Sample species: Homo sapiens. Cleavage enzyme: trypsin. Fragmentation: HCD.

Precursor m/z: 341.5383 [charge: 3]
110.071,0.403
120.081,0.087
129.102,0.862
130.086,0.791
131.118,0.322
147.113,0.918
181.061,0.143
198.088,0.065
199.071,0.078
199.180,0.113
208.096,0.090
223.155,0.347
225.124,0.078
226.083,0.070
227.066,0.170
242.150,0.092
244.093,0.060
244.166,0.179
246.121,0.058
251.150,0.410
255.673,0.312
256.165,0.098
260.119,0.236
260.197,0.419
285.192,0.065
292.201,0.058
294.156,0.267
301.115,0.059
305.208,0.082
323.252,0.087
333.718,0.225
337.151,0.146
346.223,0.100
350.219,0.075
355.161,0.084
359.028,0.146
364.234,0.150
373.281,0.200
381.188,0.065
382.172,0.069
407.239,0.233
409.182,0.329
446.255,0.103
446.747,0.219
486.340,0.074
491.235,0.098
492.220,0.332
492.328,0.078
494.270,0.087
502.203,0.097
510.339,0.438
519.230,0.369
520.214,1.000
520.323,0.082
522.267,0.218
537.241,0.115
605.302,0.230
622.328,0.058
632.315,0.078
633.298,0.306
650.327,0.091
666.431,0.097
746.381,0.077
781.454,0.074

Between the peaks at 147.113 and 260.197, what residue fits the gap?
The spacing of 113.084 matches leucine or isoleucine (L/I), whose residue mass is 113.084.

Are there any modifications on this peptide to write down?
No, none to report.

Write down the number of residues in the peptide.
9 amino acid residues.

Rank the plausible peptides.
1. LQDGVHIIK, probability 98%

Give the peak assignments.
110.07 H immonium | 129.10 y1-H2O | 130.09 y1-NH3 | 147.11 y1 | 225.12 b2-NH3 | 242.15 b2 | 255.67 y4++ | 260.20 y2 | 294.16 internal-GVH | 301.12 internal-QDG | 305.21 y5++ | 333.72 y6++ | 350.22 internal-VHI | 364.23 internal-HII | 373.28 y3 | 407.24 internal-GVHI | 409.18 internal-DGVH | 446.26 y8-H2O++ | 446.75 y8-NH3++ | 492.33 y4-H2O | 510.34 y4 | 622.33 a6 | 632.32 b6-H2O | 633.30 b6-NH3 | 650.33 b6 | 666.43 y6 | 746.38 b7-NH3 | 781.45 y7

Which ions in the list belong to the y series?
y1, y2, y3, y4, y5, y6 and y7.

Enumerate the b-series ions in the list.
b2 and b6.

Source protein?
Probable U3 small nucleolar RNA-associated protein 11 (UTP11, Q9Y3A2), residues 75 to 83.

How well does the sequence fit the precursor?
The expected m/z is 341.5380, making the error +1.0 ppm.